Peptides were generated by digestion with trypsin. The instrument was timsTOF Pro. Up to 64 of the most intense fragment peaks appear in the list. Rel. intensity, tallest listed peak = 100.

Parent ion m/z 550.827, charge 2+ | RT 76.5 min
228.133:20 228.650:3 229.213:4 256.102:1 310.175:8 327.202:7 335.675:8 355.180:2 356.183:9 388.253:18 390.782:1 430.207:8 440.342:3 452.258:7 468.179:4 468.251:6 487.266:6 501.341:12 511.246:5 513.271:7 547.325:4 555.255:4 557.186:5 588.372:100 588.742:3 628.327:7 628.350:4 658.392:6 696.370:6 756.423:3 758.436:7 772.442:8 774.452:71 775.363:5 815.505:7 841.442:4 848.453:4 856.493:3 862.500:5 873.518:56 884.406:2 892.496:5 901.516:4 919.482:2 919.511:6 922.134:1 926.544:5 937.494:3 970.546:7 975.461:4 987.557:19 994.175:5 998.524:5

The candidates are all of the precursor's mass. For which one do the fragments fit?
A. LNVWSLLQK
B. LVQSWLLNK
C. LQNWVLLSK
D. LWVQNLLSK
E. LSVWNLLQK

The answer is LNVWSLLQK, option A.

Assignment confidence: very strong
Matched peaks: {"y3": 388.25, "y4": 501.34, "y5": 588.37, "y6": 774.45, "y7": 873.52, "y8": 987.56, "b2": 228.13, "b3": 327.20, "y7-NH3": 856.49, "y8-NH3": 970.55, "b3-NH3": 310.18, "b6-NH3": 696.37}